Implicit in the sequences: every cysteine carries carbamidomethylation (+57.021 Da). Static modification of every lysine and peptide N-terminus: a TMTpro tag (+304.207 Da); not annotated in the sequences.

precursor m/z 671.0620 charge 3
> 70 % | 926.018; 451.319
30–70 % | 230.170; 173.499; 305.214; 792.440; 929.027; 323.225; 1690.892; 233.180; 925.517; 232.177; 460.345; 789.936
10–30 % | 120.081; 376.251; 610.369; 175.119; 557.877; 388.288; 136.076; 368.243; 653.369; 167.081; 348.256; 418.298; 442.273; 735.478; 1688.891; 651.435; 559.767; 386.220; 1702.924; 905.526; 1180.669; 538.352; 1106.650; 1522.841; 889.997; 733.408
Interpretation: ALTSDILEEQRK (99%)
Mods: only the fixed ones
Formula: C75[13C]14H153N19[15N]4O28
Matched intensity: 29%
Measured neutral mass: 2010.164 Da
Order not fixed by the main ion series: T3-D5, L7-E9, Q10-R11
Fragment assignments: cleaved tag at 305.21 | a1 at 348.26 | y3^2 at 368.24 | b1 at 376.25 | y1 at 451.32 | y7^2 at 610.37 | y3 at 735.48 | b5 at 792.44 | b6 at 905.53 | y6 at 1106.65 | y10 at 1522.84

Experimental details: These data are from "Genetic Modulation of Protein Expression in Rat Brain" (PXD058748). Material from Rattus norvegicus was analysed. Proteolysis: trypsin. Spectra were recorded on Orbitrap Fusion using HCD fragmentation.